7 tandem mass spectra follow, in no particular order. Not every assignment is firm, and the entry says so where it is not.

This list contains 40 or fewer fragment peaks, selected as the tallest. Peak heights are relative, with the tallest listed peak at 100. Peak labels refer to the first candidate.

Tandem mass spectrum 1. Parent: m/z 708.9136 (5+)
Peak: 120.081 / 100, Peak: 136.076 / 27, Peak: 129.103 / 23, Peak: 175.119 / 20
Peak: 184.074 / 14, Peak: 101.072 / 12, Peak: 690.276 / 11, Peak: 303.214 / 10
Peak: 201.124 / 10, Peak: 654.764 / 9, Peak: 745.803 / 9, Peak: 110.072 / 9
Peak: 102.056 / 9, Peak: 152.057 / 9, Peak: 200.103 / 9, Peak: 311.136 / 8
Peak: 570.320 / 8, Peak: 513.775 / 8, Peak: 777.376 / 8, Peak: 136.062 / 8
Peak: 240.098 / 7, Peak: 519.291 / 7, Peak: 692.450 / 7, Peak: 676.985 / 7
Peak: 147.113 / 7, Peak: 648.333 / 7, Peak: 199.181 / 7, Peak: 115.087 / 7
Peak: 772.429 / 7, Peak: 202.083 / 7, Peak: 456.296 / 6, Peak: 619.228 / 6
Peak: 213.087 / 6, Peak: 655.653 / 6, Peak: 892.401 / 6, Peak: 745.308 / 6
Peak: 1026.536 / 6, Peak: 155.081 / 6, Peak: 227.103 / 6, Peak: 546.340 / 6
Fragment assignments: 175.119 y_1 | 303.214 y_2 | 519.291 y_4 | 648.333 y_5 | 777.376 y_6 | 892.401 y_7 | 654.764 y_11++ | 690.276 y_12++ | 546.340 b_4 | 745.308 y_13-H2O++ | 745.803 y_13-NH3++ | 1026.536 b_9-H3PO4 | 513.775 b_9-H3PO4++ | 570.320 b_10-H3PO4++ | 199.181 a_2 | 200.103 internal-AQ | 101.072 imm(Q) | 102.056 imm(E) | 120.081 imm(F) | 136.076 imm(Y)
Suggested sequence: LIRYPS[+79.9663]AENLESSFFAQQAADDDDEESEKR, probability 85%
Mods: phosphorylation on S6
Chemical formula: C147H223N40O60P
Theoretical neutral mass: 3539.5366 Da
Residues the ladder does not order: L1-Y4, P5-Q18, A20-D23, S27-E28

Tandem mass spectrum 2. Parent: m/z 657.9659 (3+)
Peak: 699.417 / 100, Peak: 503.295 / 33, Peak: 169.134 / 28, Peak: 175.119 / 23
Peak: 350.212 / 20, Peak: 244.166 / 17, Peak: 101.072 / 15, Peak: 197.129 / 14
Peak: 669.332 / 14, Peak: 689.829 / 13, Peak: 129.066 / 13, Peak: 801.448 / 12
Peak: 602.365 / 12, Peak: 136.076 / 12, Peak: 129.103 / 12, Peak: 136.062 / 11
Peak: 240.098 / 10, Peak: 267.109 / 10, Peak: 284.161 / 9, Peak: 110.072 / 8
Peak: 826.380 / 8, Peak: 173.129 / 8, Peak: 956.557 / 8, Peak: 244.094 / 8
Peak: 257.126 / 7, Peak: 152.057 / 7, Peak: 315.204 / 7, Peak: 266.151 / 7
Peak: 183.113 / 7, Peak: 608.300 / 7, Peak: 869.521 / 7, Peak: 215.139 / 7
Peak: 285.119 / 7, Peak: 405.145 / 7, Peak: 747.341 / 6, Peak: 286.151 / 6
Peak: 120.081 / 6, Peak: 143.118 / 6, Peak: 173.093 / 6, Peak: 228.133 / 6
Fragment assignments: 175.119 y_1 | 503.295 y_4 | 602.365 y_5 | 699.417 y_6 | 350.212 y_6++ | 869.521 y_8 | 956.557 y_9 | 286.151 y_2-NH3 | 405.145 b_4-H3PO4 | 169.134 internal-PV-CO | 197.129 internal-PV | 257.126 internal-QQ | 266.151 internal-PVS-H2O | 284.161 internal-PVS | 101.072 imm(Q)
Suggested sequence: SS[+79.9663]TM[+15.9949]EQQQSGIPVSIQR, probability 30%; else S[+79.9663]STM[+15.9949]EQQQSGIPVSIQR, probability 30%; else SST[+79.9663]M[+15.9949]EQQQSGIPVSIQR, probability 20%
Localization is not certain.

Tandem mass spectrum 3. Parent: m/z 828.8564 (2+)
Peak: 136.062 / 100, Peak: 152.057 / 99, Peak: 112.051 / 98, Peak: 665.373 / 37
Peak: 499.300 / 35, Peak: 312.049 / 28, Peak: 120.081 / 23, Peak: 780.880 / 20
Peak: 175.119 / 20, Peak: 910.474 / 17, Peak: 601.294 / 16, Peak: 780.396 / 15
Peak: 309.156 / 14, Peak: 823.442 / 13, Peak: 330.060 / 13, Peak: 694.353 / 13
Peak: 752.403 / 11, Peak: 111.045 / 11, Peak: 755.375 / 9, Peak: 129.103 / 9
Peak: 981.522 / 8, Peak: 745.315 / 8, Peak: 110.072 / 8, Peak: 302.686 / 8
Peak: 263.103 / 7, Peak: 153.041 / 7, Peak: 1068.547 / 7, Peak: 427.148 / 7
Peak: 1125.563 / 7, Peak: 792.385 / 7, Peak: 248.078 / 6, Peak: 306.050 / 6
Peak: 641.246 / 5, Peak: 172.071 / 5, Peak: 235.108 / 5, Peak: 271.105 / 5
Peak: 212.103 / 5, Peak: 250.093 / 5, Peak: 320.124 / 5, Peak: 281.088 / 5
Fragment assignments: 175.119 y_1 | 499.300 y_5 | 263.103 b_2 | 320.124 b_3 | 665.373 y_7-H3PO4 | 752.403 y_8-H3PO4 | 823.442 y_9-H3PO4 | 910.474 y_10-H3PO4 | 981.522 y_11-H3PO4 | 1068.547 y_12-H3PO4 | 1125.563 y_13-H3PO4 | 235.108 a_2 | 212.103 internal-PGG | 120.081 imm(F)
Suggested sequence: FDGNGSASASPS[+79.9663]PGGIR, probability 95%
Mods: phosphorylation on S12
Chemical formula: C65H102N21O28P
Theoretical neutral mass: 1655.6941 Da
Residues the ladder does not order: F1-D2, N4-S12, P13-I16

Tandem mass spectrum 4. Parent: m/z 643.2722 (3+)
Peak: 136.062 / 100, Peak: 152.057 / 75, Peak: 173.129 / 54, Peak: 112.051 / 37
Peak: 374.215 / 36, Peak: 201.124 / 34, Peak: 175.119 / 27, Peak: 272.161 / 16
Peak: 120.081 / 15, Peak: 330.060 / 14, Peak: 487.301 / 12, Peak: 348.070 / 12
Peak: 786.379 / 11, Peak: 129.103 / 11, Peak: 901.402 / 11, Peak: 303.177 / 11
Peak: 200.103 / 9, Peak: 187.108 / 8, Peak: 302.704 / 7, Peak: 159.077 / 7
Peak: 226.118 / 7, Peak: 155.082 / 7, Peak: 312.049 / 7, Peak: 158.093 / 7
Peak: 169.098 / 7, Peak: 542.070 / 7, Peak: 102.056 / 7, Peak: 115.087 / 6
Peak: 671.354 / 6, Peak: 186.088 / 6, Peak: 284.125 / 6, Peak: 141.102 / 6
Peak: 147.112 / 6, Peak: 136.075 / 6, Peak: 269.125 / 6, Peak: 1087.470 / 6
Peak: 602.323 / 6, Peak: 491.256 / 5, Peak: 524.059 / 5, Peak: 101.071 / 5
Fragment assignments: 175.119 y_1 | 303.177 y_2 | 374.215 y_3 | 487.301 y_4 | 602.323 y_5 | 201.124 b_2 | 272.161 b_3 | 158.093 y_1-NH3 | 671.354 y_6-H3PO4 | 786.379 y_7-H3PO4 | 901.402 y_8-H3PO4 | 1087.470 y_10-H3PO4 | 173.129 a_2 | 186.088 internal-GAG | 200.103 internal-AAG | 101.071 imm(Q) | 102.056 imm(E)
Suggested sequence: SLAAGAGGGTGEDDS[+79.9663]DIAQR, probability 99%
Mods: phosphorylation on S15
Chemical formula: C72H119N24O36P
Theoretical neutral mass: 1926.7956 Da
Residues the ladder does not order: S1-L2, A4-S15

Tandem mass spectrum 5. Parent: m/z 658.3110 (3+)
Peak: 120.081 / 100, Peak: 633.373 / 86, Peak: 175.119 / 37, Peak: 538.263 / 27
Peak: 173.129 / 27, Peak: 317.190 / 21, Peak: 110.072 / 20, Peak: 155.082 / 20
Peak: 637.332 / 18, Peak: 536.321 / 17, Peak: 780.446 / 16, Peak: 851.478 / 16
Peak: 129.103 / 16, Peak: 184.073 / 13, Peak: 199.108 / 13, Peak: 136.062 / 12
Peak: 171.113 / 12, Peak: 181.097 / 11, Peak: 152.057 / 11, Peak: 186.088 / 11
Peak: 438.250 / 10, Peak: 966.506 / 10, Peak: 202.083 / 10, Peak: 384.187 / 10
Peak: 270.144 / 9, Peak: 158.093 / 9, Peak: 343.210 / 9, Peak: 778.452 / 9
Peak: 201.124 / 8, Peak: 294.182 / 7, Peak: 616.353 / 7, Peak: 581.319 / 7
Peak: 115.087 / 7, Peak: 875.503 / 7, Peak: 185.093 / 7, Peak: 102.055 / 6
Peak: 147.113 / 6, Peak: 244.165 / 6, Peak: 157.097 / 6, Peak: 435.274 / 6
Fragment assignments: 175.119 y_1 | 435.274 y_3 | 536.321 y_4 | 633.373 y_5 | 317.190 y_5++ | 780.446 y_6 | 851.478 y_7 | 966.506 y_8 | 158.093 y_1-NH3 | 155.082 b_2-H3PO4 | 538.263 b_6-H3PO4 | 637.332 b_7-H3PO4 | 171.113 internal-PT-CO | 181.097 internal-PT-H2O | 184.073 internal-SN-H2O | 186.088 internal-GQ | 199.108 internal-PT | 202.083 internal-SN | 384.187 internal-PTGQ | 120.081 imm(F)
Suggested sequence: AT[+79.9663]PTGQVSNADAFPTLFR, probability 80%; else ATPT[+79.9663]GQVSNADAFPTLFR, probability 15%
Localization is not certain.

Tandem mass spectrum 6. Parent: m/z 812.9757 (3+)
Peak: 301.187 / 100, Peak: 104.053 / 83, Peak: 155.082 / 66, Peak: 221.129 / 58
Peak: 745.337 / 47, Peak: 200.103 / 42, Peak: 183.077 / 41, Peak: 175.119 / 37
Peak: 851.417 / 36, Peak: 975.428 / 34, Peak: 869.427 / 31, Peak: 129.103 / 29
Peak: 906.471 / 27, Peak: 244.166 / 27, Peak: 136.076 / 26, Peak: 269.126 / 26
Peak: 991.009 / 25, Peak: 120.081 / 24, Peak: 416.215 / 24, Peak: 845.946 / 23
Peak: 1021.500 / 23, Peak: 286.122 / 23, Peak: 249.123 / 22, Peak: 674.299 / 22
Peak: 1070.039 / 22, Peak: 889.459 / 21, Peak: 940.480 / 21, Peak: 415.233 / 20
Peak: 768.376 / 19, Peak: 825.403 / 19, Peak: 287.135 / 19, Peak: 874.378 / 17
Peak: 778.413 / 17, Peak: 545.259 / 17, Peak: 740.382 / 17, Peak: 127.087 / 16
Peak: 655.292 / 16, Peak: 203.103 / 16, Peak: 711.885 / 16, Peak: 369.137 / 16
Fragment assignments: 244.166 y_2 | 301.187 y_3 | 416.215 y_4 | 545.259 y_5 | 674.299 y_6 | 745.337 y_7 | 874.378 y_8 | 975.428 y_9 | 129.103 y_1-H2O | 183.077 b_2-H2O | 369.137 b_4-H2O | 104.053 imm(M)
Suggested sequence: EADAMS[+79.9663]IADTDMMTEAEEDGPK, probability 70%; else EADAMSIADT[+79.9663]DMMTEAEEDGPK, probability 20%
Localization is not certain.

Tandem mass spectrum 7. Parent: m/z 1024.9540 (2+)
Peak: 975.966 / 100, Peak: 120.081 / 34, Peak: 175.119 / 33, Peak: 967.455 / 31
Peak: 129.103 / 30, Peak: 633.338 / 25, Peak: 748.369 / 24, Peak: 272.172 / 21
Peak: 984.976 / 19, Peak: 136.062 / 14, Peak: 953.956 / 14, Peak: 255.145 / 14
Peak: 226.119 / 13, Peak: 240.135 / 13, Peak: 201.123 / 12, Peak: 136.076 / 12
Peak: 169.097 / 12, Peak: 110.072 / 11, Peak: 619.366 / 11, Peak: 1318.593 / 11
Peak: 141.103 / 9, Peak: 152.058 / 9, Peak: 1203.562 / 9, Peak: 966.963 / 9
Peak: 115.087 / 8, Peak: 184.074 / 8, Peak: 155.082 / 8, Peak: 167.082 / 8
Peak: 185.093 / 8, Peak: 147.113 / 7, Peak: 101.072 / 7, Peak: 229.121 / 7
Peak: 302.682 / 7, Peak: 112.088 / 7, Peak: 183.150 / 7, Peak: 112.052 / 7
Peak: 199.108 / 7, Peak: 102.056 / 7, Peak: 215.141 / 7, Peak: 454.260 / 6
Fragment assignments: 175.119 y_1 | 272.172 y_2 | 619.366 y_5 | 633.338 b_5 | 748.369 b_6 | 255.145 y_2-NH3 | 1203.562 y_10-H3PO4 | 1318.593 y_11-H3PO4 | 975.966 precursor-H3PO4++ | 199.108 internal-TP | 201.123 internal-VT | 215.141 internal-IT | 101.072 imm(Q) | 102.056 imm(E) | 112.088 imm(R-NH3) | 120.081 imm(F)
Suggested sequence: RITFDDS[+79.9663]EQEEFVTPR, probability 75%; else RITFDDSEQEEFVT[+79.9663]PR, probability 10%
Localization is not certain.

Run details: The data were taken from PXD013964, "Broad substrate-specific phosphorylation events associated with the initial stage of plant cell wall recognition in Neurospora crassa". The material is from Neurospora crassa. Digestion of the proteins employed trypsin. Data were collected on Q Exactive.